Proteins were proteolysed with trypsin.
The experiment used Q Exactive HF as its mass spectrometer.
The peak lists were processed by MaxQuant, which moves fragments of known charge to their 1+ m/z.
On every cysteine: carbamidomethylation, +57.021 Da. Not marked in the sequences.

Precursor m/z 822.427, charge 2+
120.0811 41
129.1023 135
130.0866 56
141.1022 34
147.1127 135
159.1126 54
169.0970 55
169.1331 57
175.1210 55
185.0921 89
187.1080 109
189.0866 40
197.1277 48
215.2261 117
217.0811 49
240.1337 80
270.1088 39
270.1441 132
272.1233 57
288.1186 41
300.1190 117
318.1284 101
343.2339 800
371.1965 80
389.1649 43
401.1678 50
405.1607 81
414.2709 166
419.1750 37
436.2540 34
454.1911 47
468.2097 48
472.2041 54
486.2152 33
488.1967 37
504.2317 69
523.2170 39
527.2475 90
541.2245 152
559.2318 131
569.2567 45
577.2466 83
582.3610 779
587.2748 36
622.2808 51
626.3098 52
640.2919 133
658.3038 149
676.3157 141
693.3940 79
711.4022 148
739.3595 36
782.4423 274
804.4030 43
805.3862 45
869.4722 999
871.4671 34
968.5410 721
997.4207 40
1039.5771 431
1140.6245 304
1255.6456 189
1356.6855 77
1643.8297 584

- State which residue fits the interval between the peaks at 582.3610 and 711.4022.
  The observed gap, 129.0412, agrees with the residue mass of glutamate (E), 129.0426.

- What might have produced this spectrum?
    VSTTDTAVSAEPAAPVK: 0.99

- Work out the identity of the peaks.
  m/z 869.4722: y9
m/z 343.2339: y3
m/z 582.3610: y6
m/z 968.5410: y10
m/z 1039.5771: y11
m/z 1140.6245: y12
m/z 782.4423: y8
m/z 1255.6456: y13
m/z 414.2709: y4
m/z 658.3038: b7-18
m/z 711.4022: y7
m/z 676.3157: b7
m/z 129.1023: y1-18
m/z 147.1127: y1
m/z 270.1441: b3-18
m/z 300.1190: internal-TTD-18
m/z 187.1080: b2
m/z 318.1284: internal-TTD
m/z 405.1607: internal-STTD
m/z 371.1965: b4-18
m/z 240.1337: internal-PAA
m/z 693.3940: y7-18
m/z 504.2317: b5
m/z 169.1331: internal-PV-28
m/z 130.0866: y1-17
m/z 169.0970: b2-18
m/z 159.1126: a2
m/z 217.0811: internal-TD
m/z 197.1277: internal-PV
m/z 389.1649: internal-TDTA
m/z 288.1186: internal-DTA
m/z 189.0866: internal-ST
m/z 270.1088: internal-DTA-18
m/z 419.1750: internal-TTDT
m/z 436.2540: internal-PAAPV
m/z 486.2152: b5-18